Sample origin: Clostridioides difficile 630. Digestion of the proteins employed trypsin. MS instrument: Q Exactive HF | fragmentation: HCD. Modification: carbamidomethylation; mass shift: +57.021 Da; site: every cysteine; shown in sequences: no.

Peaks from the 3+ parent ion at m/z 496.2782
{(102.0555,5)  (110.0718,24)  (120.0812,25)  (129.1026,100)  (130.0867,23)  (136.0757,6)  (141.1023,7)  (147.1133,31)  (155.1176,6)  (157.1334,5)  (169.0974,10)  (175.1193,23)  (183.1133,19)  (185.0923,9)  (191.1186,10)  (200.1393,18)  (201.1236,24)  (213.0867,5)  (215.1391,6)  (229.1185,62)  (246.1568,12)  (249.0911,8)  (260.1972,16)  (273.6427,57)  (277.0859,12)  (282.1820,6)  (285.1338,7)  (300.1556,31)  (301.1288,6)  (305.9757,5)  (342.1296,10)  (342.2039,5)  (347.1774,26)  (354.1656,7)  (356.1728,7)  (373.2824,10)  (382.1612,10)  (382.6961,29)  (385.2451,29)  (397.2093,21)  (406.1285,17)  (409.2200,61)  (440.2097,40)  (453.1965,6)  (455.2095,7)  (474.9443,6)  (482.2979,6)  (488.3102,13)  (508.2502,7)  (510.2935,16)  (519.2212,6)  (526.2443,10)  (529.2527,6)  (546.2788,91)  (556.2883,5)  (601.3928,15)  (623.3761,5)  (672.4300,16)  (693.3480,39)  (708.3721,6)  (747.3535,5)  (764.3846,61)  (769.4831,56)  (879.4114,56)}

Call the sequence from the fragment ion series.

With a charge of 3+, the precursor at m/z 496.2782 amounts to 1485.813 Da as a neutral molecule.

y series, C-terminal end first, starting from the mass of water plus a proton (19.018):
y1 147.1133: +128.0955 = K
y2 260.1972: +113.0839 = L/I
y3 373.2824: +113.0852 = L/I
y4 488.3102: +115.0278 = D
y5 601.3928: +113.0826 = L/I
y6 672.4300: +71.0372 = A
y7 769.4831: +97.0531 = P
MH+ minus the last y ion: 717.34 = a gap (residues unknown)

For the b series, read from the N-terminus and start from a proton (1.007):
b2 277.0859: +276.0786 = perhaps E + M(+15.99) (order unknown)
b3 406.1285: +129.0426 = E

Between the cleavages of b 406.1285 and y 769.4831, by the precursor mass: 312.22 = possibly R + R

Putting the steps together: <gap 276.0786>E<gap 312.22>PALDLLK. This is not a full sequence. L stands for leucine or isoleucine, which have the same mass.

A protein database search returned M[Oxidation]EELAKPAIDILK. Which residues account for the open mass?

276.0786: M[Oxidation]E, 276.078 by calculation
312.22: LAK, 312.216 by calculation
Total: 1485.811 Da calculated, 1485.813 Da from the precursor.

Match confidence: 99%
Peaks accounted for:
y1+ 147.1133
y2+ 260.1972
y3+ 373.2824
y4+ 488.3102
y5+ 601.3928
y6+ 672.4300
y7+ 769.4831
y7++ 385.2451
b2+ 277.0859
b3+ 406.1285
y1-H2O+ 129.1026
y1-NH3+ 130.0867
b2-CH4SO+ 213.0867
b3-CH4SO+ 342.1296
a2+ 249.0911
parent-CH4SO+++ 474.9443
Imm-E 102.0555